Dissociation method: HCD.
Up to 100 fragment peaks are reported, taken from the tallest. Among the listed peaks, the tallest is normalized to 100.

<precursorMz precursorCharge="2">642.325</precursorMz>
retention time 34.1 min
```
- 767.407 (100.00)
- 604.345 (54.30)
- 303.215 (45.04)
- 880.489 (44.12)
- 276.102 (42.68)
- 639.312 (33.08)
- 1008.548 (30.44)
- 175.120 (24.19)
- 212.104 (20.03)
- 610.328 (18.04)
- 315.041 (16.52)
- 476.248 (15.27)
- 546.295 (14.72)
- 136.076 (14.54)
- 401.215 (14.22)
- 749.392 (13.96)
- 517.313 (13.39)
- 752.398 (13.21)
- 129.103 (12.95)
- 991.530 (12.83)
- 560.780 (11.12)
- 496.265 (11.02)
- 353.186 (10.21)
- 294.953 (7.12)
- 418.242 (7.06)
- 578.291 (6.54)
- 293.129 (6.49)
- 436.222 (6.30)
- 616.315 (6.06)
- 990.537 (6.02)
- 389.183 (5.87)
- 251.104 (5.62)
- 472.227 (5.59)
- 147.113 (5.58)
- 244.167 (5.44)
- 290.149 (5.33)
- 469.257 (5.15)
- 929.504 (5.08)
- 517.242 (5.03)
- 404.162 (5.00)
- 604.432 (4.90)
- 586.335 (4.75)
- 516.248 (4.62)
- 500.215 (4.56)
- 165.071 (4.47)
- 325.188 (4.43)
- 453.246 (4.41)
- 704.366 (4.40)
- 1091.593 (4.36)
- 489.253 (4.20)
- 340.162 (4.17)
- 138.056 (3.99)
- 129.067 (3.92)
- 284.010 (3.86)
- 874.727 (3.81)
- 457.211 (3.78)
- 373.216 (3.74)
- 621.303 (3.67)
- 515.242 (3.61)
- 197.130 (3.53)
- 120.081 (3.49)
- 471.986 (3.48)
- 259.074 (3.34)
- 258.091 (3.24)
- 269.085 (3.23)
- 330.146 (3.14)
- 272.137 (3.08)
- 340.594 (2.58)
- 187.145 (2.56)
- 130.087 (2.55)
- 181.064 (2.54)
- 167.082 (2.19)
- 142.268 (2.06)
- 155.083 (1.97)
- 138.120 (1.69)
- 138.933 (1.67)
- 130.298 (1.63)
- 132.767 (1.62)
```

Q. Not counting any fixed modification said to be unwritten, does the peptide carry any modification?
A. Yes. Reportable: oxidation on M3.

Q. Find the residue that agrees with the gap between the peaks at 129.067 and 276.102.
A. Observed difference: 147.035. Matching residue: methionine (M) with oxidation. Residue mass: 147.035.

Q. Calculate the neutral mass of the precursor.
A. The calculation (m/z − 1.00728) × 2 returns 1282.635 Da.

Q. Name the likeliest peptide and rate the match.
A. GAM[+15.9949]QLYSVDRK (0.99)

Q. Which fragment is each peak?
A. y1 = 147.11 | y2 = 303.22 | y3 = 418.24 | y4 = 517.31 | y5 = 604.35 | y6 = 767.41 | y7 = 880.49 | y8 = 1008.55 | y9^2 = 578.29 | b2 = 129.07 | b3 = 276.10 | b4 = 404.16 | b5 = 517.24 | y1-H2O = 129.10 | y1-NH3 = 130.09 | y3-NH3 = 401.22 | y5-H2O = 586.34 | y6-H2O = 749.39 | y8-H2O = 990.54 | y8-NH3 = 991.53 | y8-NH3^2 = 496.27 | y9-CH4SO = 1091.59 | y9-CH4SO^2 = 546.30 | b3-CH4SO = 212.10 | b3-H2O = 258.09 | b4-CH4SO = 340.16 | b5-CH4SO = 453.25 | b5-NH3 = 500.22 | b6-CH4SO = 616.32 | a5 = 489.25 | precursor-CH4SO^2 = 610.33 | internal-YS = 251.10 | internal-DR = 272.14 | immonium Y = 136.08

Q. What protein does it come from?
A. Clathrin heavy chain 2 (CLTCL1, P53675), residues 179 to 189 (other genes whose proteins hold it: 1).

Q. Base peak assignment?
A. m/z 767.407 is assigned as y6, that is, the last 6 residues (YSVDRK), charge 1+.